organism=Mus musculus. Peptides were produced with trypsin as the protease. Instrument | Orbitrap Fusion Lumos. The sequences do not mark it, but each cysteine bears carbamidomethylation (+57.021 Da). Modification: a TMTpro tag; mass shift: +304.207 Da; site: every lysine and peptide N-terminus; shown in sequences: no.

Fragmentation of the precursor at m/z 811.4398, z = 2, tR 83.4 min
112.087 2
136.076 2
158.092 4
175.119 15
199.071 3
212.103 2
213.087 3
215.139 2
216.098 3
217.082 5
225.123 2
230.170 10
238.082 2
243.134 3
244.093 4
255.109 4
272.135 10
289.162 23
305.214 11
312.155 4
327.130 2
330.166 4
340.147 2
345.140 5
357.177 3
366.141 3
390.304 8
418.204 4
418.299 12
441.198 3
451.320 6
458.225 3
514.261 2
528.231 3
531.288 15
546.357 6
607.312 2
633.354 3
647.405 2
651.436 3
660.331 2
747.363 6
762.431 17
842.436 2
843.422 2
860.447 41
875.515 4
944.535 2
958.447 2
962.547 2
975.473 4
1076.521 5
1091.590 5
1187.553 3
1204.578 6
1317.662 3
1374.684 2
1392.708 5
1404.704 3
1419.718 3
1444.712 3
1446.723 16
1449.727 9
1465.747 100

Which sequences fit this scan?
- LQTDISELENR, probability 0.99

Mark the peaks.
112.087 imm(R-NH3), 158.092 y1-NH3, 175.119 y1, 199.071 internal TD-H2O, 215.139 internal EL-CO, 216.098 internal EN-CO, 217.082 internal TD, 225.123 internal EL-H2O, 243.134 internal EL, 244.093 internal EN, 272.135 y2-NH3, 289.162 y2, 305.214 tag ion, 312.155 internal TDI-H2O, 327.130 internal QTD-H2O, 330.166 internal TDI, 345.140 internal QTD, 357.177 internal LEN, 390.304 a1, 418.204 y3, 418.299 b1, 458.225 internal QTDI, 514.261 y4-NH3, 531.288 y4, 546.357 b2, 647.405 b3, 660.331 y5, 747.363 y6, 762.431 b4, 842.436 y7-H2O, 843.422 y7-NH3, 860.447 y7, 875.515 b5, 944.535 b6-H2O, 958.447 y8-NH3, 962.547 b6, 975.473 y8, 1076.521 y9, 1091.590 b7, 1187.553 y10-NH3, 1204.578 y10